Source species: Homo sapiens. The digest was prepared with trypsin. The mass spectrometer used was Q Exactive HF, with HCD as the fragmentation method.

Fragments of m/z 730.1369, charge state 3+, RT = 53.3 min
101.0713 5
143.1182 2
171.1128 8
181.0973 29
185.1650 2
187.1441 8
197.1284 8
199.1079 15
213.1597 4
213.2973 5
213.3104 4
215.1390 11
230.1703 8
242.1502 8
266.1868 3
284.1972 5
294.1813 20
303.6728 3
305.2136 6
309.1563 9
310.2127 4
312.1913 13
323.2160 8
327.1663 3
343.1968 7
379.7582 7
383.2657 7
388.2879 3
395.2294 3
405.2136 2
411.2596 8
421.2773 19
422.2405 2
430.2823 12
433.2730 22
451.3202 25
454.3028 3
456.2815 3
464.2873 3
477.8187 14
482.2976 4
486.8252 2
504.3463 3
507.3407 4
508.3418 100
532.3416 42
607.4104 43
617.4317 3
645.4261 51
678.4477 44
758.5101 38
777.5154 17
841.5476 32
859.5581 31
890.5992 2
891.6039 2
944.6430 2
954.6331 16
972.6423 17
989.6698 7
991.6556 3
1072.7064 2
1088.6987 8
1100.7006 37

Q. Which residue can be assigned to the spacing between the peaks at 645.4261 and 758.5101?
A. Taking the difference yields 113.0840, in agreement with leucine or isoleucine (L/I), residue mass 113.0841.

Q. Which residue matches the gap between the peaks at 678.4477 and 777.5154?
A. The peaks are 99.0677 apart, matching valine (V) with residue mass 99.0684.

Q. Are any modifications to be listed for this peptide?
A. Yes, a TMTpro tag on the N-terminus and a TMTpro tag on K15.

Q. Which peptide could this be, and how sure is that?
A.
* [TMTpro]-QVILTLQPTLVAVGK[TMTpro] (prob. 0.99)

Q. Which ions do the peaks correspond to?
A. 508.3418 (y2), 645.4261 (b3), 678.4477 (y4), 607.4104 (y3), 532.3416 (b2), 758.5101 (b4), 1100.7006 (b7), 841.5476 (b5-H2O), 859.5581 (b5), 181.0973 (internal PT-H2O), 451.3202 (y1), 433.2730 (b1), 294.1813 (internal PTL-H2O), 972.6423 (b6), 777.5154 (y5), 954.6331 (b6-H2O), 199.1079 (internal PT), 312.1913 (internal PTL), 215.1390 (internal LT), 309.1563 (internal QPT-H2O), 242.1502 (internal LQ), 171.1128 (internal VA), 187.1441 (internal LT-CO), 1088.6987 (y8), 411.2596 (internal PTLV), 197.1284 (internal LT-H2O), 383.2657 (internal LVAV), 343.1968 (internal TLQ), 305.2136 (intact tag), 101.0713 (immonium Q), 284.1972 (internal LVA), 482.2976 (internal PTLVA), 213.1597 (internal VI), 617.4317 (a3), 504.3463 (a2), 991.6556 (y7), 456.2815 (internal LTLQ), 327.1663 (internal QPT), 1072.7064 (a7), 891.6039 (y6 isotope), 890.5992 (y6), 185.1650 (internal VI-CO), 944.6430 (a6), 143.1182 (internal VA-CO)

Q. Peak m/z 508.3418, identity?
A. That peak, m/z 508.3418, is y2: the last 2 residues (GK), charge 1+.

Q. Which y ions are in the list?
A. y1, y2, y3, y4, y5, y6, y7 and y8.